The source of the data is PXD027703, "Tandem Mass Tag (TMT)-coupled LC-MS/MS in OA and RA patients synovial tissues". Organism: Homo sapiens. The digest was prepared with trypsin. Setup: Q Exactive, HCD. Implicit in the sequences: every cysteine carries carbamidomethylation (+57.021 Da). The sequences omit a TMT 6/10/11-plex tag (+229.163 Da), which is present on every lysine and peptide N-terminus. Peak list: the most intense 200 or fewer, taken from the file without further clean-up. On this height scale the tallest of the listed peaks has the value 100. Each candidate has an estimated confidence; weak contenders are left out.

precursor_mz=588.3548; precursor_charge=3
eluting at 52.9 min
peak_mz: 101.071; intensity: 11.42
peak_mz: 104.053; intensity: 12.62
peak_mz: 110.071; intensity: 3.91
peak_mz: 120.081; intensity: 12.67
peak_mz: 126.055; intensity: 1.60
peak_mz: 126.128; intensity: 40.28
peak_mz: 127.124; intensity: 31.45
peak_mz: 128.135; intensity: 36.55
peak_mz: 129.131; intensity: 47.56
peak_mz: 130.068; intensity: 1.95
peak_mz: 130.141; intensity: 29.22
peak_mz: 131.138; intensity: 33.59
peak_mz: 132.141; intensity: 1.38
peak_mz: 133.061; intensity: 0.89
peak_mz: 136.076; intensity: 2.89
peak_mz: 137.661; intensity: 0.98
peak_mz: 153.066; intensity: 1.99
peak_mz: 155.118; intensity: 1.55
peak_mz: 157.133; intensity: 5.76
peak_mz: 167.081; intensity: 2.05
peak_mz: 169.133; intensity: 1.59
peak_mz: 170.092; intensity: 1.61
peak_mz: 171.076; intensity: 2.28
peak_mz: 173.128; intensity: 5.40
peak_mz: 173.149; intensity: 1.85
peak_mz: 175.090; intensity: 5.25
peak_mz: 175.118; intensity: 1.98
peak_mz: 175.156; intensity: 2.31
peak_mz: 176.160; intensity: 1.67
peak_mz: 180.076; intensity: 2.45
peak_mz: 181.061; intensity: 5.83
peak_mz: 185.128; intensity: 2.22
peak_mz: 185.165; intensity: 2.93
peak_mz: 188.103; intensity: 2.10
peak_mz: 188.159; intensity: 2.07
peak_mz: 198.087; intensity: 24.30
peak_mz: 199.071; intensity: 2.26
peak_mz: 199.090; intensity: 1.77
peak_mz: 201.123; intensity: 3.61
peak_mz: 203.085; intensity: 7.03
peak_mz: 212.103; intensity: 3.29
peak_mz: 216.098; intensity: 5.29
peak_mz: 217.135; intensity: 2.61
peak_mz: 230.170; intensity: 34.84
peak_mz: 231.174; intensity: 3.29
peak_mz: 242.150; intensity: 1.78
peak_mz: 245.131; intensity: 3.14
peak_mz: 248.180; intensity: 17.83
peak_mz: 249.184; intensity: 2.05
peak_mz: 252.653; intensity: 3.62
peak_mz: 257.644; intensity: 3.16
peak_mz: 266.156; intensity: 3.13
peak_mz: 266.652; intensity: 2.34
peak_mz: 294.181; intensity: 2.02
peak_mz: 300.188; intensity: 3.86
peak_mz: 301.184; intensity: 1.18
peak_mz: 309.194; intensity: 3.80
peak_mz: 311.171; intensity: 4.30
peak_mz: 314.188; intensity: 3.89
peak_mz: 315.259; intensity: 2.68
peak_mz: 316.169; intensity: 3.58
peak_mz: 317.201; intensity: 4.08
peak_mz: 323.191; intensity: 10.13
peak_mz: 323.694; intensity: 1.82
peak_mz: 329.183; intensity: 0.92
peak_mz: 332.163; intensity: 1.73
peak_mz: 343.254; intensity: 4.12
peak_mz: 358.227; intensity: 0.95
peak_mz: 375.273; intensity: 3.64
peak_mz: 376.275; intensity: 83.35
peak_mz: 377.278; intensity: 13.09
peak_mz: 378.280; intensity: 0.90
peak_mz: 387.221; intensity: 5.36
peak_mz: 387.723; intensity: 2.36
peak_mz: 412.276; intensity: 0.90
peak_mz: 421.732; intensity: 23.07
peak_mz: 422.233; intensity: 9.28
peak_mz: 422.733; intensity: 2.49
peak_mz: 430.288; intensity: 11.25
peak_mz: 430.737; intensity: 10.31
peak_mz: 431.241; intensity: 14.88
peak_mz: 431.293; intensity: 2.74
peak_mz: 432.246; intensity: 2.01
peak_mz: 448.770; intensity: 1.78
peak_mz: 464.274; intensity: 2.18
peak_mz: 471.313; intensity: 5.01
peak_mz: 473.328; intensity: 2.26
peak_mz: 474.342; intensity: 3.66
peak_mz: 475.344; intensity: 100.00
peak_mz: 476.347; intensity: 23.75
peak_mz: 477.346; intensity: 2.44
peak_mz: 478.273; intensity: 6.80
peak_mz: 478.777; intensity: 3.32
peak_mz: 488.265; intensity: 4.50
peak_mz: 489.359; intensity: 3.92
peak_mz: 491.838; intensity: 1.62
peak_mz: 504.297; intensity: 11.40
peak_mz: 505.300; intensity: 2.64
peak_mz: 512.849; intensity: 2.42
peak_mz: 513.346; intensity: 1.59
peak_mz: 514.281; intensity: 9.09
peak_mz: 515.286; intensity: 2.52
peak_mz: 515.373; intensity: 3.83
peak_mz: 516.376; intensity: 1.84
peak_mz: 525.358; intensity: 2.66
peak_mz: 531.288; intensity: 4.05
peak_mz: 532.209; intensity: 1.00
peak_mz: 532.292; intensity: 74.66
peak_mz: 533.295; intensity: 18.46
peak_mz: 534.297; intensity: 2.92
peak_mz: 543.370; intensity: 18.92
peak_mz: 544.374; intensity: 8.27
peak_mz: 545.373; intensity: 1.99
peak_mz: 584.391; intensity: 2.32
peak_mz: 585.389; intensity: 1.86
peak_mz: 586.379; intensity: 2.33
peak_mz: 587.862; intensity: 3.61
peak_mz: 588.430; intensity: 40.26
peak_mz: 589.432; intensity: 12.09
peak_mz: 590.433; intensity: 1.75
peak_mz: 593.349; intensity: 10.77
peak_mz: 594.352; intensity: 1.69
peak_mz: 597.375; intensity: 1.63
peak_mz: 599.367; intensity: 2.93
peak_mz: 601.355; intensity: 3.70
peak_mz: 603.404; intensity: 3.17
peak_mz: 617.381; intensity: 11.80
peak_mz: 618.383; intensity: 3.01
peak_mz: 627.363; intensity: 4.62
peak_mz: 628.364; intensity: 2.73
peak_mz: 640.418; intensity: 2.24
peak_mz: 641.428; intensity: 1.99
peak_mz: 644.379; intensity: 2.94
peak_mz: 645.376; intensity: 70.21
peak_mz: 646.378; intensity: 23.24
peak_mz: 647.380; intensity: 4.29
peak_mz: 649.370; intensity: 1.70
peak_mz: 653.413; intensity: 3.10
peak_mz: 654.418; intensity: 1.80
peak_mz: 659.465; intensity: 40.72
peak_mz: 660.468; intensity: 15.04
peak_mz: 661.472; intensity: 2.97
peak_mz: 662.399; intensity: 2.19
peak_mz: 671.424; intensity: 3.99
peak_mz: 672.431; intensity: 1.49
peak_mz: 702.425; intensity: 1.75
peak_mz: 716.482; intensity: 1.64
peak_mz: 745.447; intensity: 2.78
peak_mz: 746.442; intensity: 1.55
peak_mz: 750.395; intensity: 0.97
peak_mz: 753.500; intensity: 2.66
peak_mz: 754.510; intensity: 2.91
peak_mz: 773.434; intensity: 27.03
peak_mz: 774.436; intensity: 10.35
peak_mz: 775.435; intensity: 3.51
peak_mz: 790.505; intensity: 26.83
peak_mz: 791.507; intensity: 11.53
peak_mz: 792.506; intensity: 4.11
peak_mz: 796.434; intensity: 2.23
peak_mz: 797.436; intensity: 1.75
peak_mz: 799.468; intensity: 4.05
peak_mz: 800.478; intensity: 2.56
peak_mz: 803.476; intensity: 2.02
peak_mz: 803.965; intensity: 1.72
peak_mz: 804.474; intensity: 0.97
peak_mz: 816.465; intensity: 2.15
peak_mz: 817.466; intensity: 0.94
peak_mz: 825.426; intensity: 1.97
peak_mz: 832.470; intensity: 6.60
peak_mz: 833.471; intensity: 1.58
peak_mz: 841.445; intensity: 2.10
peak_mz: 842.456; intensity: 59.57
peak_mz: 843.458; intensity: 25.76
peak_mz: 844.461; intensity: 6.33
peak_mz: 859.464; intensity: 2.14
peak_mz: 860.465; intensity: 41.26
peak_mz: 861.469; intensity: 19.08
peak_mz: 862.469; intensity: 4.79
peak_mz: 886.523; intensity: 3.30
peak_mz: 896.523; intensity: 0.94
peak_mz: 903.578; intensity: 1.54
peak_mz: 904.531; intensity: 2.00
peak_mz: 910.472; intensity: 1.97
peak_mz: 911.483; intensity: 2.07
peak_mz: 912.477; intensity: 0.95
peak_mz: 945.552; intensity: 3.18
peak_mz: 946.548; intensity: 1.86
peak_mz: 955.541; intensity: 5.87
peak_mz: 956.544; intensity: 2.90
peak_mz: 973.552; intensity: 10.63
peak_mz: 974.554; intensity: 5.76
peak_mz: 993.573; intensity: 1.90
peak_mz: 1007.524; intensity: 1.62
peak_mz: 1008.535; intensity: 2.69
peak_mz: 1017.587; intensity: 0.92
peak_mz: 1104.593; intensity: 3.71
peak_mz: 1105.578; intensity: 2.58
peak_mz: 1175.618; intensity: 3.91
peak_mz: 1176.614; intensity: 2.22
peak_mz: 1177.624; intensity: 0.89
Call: SNTIQSIMAIVK
Match probability: 99%
Modified residues: only the fixed ones; Molecular formula: C72[13C]8H141N17[15N]2O22S; Precursor mass error: -0.2 ppm; Protein: Guanine nucleotide-binding protein G(i) subunit alpha-2 (GNAI2, P04899); Position in protein: 75-86; Species: Homo sapiens
Ions assigned:
376.28,y1
475.34,y2
659.47,y4
790.51,y5
317.20,b1
431.24,b2
532.29,b3
645.38,b4
773.43,b5
860.47,b6
973.55,b7
1104.59,b8
1175.62,b9
514.28,b3-18
627.36,b4-18
842.46,b6-18
955.54,b7-18
504.30,a3
617.38,a4
832.47,a6
945.55,a7
157.13,int. AI-28
173.13,int. SI-28
175.09,int. MA-28
185.13,int. AI
188.10,int. NT-28
198.09,int. NT-18
201.12,int. SI
203.09,int. MA
216.10,int. NT
217.14,int. IM-28
242.15,int. IQ
245.13,int. IM
311.17,int. NTI-18
316.17,int. IMA
329.18,int. NTI
332.16,int. SIM
101.07,Q immonium
104.05,M immonium
230.17,whole tag
126.13,reporter
127.12,reporter
128.14,reporter
129.13,reporter
130.14,reporter
131.14,reporter
132.14,reporter iso1
199.09,int. NT-18 iso1
231.17,whole tag iso1
377.28,y1 iso1
378.28,y1 iso2
432.25,b2 iso1
476.35,y2 iso1
477.35,y2 iso2
505.30,a3 iso1
515.29,b3-18 iso1
533.30,b3 iso1
534.30,b3 iso2
618.38,a4 iso1
628.36,b4-18 iso1
646.38,b4 iso1
647.38,b4 iso2
660.47,y4 iso1
661.47,y4 iso2
774.44,b5 iso1
775.44,b5 iso2
791.51,y5 iso1
792.51,y5 iso2
833.47,a6 iso1
843.46,b6-18 iso1
844.46,b6-18 iso2
861.47,b6 iso1
862.47,b6 iso2
946.55,a7 iso1
956.54,b7-18 iso1
974.55,b7 iso1
1176.61,b9 iso1
1177.62,b9 iso2